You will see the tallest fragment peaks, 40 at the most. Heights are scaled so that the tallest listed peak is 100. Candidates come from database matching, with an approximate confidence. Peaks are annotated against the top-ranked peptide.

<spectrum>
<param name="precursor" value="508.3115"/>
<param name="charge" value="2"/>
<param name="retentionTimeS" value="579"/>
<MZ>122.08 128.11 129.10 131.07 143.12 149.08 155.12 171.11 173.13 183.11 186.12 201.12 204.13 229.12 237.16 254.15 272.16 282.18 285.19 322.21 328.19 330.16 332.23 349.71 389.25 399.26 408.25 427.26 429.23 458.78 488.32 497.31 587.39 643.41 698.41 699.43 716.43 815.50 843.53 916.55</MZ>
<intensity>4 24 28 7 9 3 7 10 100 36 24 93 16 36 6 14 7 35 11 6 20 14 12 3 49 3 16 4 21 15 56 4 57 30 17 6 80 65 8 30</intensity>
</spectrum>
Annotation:
  204.13 y(2) +GK
  332.23 y(3) +K
  389.25 y(4) +G
  488.32 y(5) +V
  587.39 y(6) +V
  716.43 y(7) +E
  815.50 y(8) +V
  408.25 y(8)++
  916.55 y(9) +T
  458.78 y(9)++
  201.12 b(2) +VT
  429.23 b(4) +VE
  129.10 y(1)-H2O
  186.12 y(2)-H2O
  698.41 y(7)-H2O
  349.71 y(7)-H2O++
  183.11 b(2)-H2O
  282.18 b(3)-H2O
  173.13 a(2)
  229.12 internal VE
  285.19 internal VGK
  328.19 internal VEV
  330.16 internal TVE
  427.26 internal VEVV
Proposed peptides:
1. VTVEVVGKGK | 0.99
Mods: none
Monoisotopic mass: 1014.6073 Da
Intensity explained: 85%
Backbone bonds with an ion: 8 of 9
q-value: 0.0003
Observed mass: 1014.608 Da
Residues the ladder does not order: G9-K10

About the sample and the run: The sample was prepared from Mus musculus. Sample details: material: testis lysate; time: 17-18 days postpartum; treatment: anti-DICER immunoprecipitation; extract: immunoprecipitate, on-bead trypsin digest. The peptides result from digestion with trypsin. The spectra come from Q Exactive HF-X, and fragmentation was by HCD.